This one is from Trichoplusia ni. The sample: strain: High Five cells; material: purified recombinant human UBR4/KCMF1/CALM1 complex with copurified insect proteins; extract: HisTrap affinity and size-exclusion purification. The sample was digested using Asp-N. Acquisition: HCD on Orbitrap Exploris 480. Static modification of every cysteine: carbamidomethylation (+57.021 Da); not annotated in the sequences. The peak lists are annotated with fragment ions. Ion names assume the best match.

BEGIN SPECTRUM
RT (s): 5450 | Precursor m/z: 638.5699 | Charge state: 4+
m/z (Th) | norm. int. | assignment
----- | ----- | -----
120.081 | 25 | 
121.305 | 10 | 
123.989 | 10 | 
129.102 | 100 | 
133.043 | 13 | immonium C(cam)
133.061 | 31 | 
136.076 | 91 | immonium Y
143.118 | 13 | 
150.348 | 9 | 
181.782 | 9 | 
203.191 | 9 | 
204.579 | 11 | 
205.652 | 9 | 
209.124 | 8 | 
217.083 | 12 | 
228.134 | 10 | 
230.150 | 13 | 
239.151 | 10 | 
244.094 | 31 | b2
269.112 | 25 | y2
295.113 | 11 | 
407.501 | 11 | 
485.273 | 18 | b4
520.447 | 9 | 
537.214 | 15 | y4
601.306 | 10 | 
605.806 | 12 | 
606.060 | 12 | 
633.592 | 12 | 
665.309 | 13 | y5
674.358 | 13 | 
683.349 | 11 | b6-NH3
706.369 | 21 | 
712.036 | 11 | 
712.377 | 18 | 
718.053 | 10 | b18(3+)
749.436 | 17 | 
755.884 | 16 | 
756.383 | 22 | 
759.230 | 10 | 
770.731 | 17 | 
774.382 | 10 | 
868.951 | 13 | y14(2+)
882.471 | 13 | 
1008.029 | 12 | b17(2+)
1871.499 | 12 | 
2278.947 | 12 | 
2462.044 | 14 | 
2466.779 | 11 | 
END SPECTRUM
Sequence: DQKLNTDNLTKCLQTLKHMYS
Confidence in the match: very likely
Could also be: none found
Formula: C108H179N31O36S2
Bonds covered: 7 of 20
Taxon: Trichoplusia ni
Observed mass: 2550.250 Da